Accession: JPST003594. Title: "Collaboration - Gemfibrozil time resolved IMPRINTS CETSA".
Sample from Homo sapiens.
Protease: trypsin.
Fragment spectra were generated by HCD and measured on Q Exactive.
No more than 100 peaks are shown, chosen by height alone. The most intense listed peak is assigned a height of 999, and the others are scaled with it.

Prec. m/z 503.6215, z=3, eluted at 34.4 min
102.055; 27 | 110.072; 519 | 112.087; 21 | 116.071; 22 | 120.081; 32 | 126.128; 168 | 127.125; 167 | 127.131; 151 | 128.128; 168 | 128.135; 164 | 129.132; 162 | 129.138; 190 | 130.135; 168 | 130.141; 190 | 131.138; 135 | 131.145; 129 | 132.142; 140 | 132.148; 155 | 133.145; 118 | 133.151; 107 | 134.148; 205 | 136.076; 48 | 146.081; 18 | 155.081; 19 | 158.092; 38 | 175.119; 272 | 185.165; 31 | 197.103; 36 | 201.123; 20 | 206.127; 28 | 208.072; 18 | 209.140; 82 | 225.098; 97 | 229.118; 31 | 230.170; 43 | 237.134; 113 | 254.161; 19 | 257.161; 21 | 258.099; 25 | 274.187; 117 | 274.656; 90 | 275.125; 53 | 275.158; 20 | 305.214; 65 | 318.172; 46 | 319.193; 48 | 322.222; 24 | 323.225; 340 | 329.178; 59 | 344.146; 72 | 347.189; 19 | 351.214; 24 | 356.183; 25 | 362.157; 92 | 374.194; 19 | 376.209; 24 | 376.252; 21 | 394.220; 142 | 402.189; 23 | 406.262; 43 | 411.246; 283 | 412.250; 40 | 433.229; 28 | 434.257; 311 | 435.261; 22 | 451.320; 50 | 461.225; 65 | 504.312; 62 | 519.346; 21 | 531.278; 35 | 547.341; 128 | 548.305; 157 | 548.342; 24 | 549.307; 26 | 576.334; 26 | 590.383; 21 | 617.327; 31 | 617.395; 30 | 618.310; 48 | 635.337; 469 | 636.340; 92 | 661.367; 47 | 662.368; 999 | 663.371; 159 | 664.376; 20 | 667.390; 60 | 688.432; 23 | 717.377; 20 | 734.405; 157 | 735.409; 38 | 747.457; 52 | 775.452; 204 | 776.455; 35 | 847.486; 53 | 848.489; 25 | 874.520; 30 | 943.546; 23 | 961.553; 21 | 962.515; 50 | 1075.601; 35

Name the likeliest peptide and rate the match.
1. (tmtpro)-ELDLVSHHVR (almost certain, 99%)

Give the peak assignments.
E immonium = 102.055 | H immonium = 110.072 | R-NH3 immonium = 112.087 | tag reporter = 126.128 | tag reporter = 127.125 | tag reporter = 127.131 | tag reporter = 128.128 | tag reporter = 128.135 | tag reporter = 129.132 | tag reporter = 129.138 | tag reporter = 130.135 | tag reporter = 130.141 | tag reporter = 131.138 | tag reporter = 131.145 | tag reporter = 132.142 | tag reporter = 132.148 | tag reporter = 133.145 | tag reporter = 133.151 | tag reporter = 134.148 | y1-NH3 = 158.092 | y1 = 175.119 | internal SH-CO = 197.103 | internal LD-CO = 201.123 | y3^2 = 206.127 | internal HV-CO = 209.140 | internal SH = 225.098 | internal LD = 229.118 | internal HV = 237.134 | y2-NH3 = 257.161 | y2 = 274.187 | y4^2 = 274.656 | internal HH = 275.125 | y4^2 M+1 = 275.158 | cleaved tag = 305.214 | y5^2 = 318.172 | internal SHH-H2O = 344.146 | internal SHH = 362.157 | internal HHV = 374.194 | y3-NH3 = 394.220 | a1 = 406.262 | y3 = 411.246 | y3 M+1 = 412.250 | b1 = 434.257 | b1 M+1 = 435.261 | internal VSHH = 461.225 | a2 = 519.346 | y4-NH3 = 531.278 | b2 = 547.341 | y4 = 548.305 | b2 M+1 = 548.342 | y4 M+1 = 549.307 | y5-H2O = 617.327 | y5-NH3 = 618.310 | y5 = 635.337 | y5 M+1 = 636.340 | b3 = 662.368 | b3 M+1 = 663.371 | b3 M+2 = 664.376 | y6-NH3 = 717.377 | y6 = 734.405 | y6 M+1 = 735.409 | a4 = 747.457 | b4 = 775.452 | b4 M+1 = 776.455 | y7 = 847.486 | y7 M+1 = 848.489 | b5 = 874.520 | b6-H2O = 943.546 | b6 = 961.553 | y8 = 962.515 | y9 = 1075.601